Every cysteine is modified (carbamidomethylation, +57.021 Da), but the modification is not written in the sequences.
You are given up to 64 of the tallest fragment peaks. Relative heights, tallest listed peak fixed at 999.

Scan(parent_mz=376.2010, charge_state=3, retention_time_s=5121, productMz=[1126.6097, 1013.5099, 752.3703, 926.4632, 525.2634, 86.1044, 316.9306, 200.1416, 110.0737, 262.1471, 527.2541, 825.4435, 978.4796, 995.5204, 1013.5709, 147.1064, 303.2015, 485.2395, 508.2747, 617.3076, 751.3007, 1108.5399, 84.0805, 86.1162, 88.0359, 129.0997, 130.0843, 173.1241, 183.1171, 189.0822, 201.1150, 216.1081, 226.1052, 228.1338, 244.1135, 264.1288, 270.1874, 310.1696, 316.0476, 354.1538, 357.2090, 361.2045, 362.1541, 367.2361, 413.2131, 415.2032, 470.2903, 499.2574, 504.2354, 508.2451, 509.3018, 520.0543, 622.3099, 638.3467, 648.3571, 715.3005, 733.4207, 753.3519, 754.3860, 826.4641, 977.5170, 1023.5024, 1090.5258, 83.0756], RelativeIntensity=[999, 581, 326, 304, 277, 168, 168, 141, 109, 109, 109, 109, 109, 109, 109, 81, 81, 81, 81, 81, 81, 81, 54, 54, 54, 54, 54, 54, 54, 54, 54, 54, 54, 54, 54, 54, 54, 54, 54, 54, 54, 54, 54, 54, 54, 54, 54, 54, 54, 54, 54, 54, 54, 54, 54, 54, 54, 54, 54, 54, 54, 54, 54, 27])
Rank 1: LSTAHLENNK - 0.99
Modified residues: none | Chemical formula: C47H79N15O17 | Calculated monoisotopic mass: 1125.5778 Da | Precursor mass error: +3.0 ppm | Matched intensity: 32% | Bond coverage: 7 of 9 | From protein: Valine--tRNA ligase (valS, A0A7K1P145) | Species: Helicobacter pylori | Measured neutral mass: 1125.581 Da | Residues whose order the peaks leave open: N8-K10
Peak assignments: 504.2354 [y4] | 617.3076 [y5] | 754.3860 [y6] | 825.4435 [y7] | 413.2131 [y7(2+)] | 926.4632 [y8] | 1013.5099 [y9] | 752.3703 [b7] | 129.0997 [y1-H2O] | 130.0843 [y1-NH3] | 244.1135 [y4-NH3(2+)] | 995.5204 [y9-H2O] | 183.1171 [b2-H2O] | 173.1241 [a2] | 84.0805 [immonium K-NH3] | 110.0737 [immonium H]

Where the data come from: Experimental condition: organism: Helicobacter pylori. Proteins were proteolysed with trypsin.